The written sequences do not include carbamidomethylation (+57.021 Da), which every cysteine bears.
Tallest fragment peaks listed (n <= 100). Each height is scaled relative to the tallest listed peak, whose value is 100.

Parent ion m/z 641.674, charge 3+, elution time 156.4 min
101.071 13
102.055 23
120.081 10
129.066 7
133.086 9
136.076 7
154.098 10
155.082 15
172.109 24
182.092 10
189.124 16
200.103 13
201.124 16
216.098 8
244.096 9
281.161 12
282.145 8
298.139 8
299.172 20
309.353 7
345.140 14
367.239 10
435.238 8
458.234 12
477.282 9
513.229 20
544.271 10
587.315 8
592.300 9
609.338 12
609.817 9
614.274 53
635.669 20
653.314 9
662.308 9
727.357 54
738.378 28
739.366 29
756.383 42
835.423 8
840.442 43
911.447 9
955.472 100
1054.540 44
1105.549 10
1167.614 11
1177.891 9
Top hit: unknown
Neutral mass: 1922.000 Da

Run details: The analysed material came from Saccharomyces cerevisiae. The study asks how assembly of respiratory complex IV and ATP synthase (complex V) is coordinated in yeast mitochondria, identifying the protein Mra1 as a brake on complex IV assembly. Mitochondria from wild-type and knockout yeast were analysed by complexome profiling (blue-native gel slices) and by differential label-free proteomics of triplicate mitochondrial preparations. Sample conditions: material: mitochondria. The proteins had been digested by trypsin. Note that the instrument was Orbitrap Exploris 480.